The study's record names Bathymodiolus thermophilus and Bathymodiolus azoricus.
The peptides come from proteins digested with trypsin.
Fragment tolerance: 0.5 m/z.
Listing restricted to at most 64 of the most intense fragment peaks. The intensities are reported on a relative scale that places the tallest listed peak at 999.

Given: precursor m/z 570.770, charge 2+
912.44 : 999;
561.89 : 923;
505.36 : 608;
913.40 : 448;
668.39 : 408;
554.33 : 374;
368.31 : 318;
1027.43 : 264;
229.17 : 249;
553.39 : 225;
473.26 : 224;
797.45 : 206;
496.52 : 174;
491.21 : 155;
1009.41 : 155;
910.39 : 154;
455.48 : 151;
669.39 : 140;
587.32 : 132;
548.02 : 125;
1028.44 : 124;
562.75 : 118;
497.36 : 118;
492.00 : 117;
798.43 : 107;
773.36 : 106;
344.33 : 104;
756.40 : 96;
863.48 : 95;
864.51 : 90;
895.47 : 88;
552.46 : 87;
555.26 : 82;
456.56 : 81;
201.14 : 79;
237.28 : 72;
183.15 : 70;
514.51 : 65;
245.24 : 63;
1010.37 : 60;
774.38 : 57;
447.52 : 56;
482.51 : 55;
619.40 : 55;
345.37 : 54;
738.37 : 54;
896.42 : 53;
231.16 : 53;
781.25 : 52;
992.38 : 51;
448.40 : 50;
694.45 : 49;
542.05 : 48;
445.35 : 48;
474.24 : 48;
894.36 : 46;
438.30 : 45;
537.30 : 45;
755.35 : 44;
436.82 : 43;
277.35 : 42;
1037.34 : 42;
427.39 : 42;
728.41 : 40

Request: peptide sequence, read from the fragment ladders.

With m/z 570.770 and charge 2+, the precursor has a neutral mass of 1139.525 Da.

y-ion series, C-terminus onward, starting at 19.018 (water plus a proton):
y2 231.16: +212.14 = a gap consistent with D + P, or L/I + V
y3 368.31: +137.15 = H
y4 554.33: +186.02 = W
y5 668.39: +114.06 = N
y6 797.45: +129.06 = E
y7 912.44: +114.99 = D
y8 1027.43: +114.99 = D
Last y -> MH+ (whole peptide): 113.10 = L/I

Reading from the N-terminal end, the b series starts at a proton (1.007):
b2 229.17: +228.16 = a gap consistent with D + L/I, or E + V, or M + P, or N + N
b4 473.26: +244.09 = a gap consistent with D + E, or F + P, or L/I + M, or M(+15.99) + P
b5 587.32: +114.06 = N
b6 773.36: +186.04 = W
b7 910.39: +137.03 = H
b8 1009.41: +99.02 = V
(MH+ - H2O) less the final b ion: 113.11 = L/I

So the match is LDDENWHVL, and its mass works out to 1139.525 Da. The mass differences alone cannot distinguish L from I.

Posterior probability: 99%
Peak identities: {"231.16": "y2", "368.31": "y3", "554.33": "y4", "668.39": "y5", "797.45": "y6", "912.44": "y7", "1027.43": "y8", "514.51": "y8²⁺", "229.17": "b2", "473.26": "b4", "587.32": "b5", "773.36": "b6", "910.39": "b7", "1009.41": "b8", "894.36": "y7-H2O", "895.47": "y7-NH3", "755.35": "b6-H2O", "756.40": "b6-NH3", "992.38": "b8-NH3", "201.14": "a2", "505.36": "b8²⁺ or y8-H2O²⁺", "561.89": "prec-H2O²⁺", "474.24": "b4 iso1", "555.26": "y4 iso1", "669.39": "y5 iso1", "774.38": "b6 iso1", "798.43": "y6 iso1", "896.42": "y7-NH3 iso1", "913.40": "y7 iso1", "1028.44": "y8 iso1"}